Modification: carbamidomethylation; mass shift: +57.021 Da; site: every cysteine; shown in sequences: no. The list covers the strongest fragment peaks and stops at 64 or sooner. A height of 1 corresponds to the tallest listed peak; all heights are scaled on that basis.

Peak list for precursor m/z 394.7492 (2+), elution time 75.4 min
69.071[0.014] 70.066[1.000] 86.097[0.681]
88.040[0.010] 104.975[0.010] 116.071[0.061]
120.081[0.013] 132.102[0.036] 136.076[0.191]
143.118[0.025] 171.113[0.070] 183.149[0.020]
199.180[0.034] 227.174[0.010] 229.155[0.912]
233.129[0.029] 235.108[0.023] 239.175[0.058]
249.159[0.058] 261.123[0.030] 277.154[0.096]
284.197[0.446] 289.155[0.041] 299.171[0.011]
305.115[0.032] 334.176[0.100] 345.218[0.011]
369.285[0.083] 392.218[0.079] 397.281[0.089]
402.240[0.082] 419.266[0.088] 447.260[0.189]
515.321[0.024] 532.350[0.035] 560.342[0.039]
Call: IGIIYPL
How sure: high, 95%
Other contenders: -
PTMs: none; Chemical formula: C40H65N7O9; Mass error: -0.7 ppm; Neutral mass: 787.484 Da; Peptide ends: one end was not made by the enzyme; Order not shown by the fragments: I1-G2
Interpreted peaks:
* 132.102 = y1
* 229.155 = y2
* 392.218 = y3
* 171.113 = b2
* 284.197 = b3
* 397.281 = b4
* 560.342 = b5
* 143.118 = a2
* 369.285 = a4
* 532.350 = a5
* 199.180 = int II-CO
* 227.174 = int II
* 233.129 = int YP-CO
* 249.159 = int IY-CO
* 261.123 = int YP
* 277.154 = int IY
* 447.260 = int GIIY
* 70.066 = imm(P)
* 86.097 = imm(L/I)
* 136.076 = imm(Y)

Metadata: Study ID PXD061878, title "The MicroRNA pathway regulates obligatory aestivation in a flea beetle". Organism(s): Psylliodes chrysocephalus. Recorded for this sample: material: whole body, adult females (pool of 4). Digested with trypsin. The mass spectrometer used was Q Exactive, with HCD as the fragmentation method.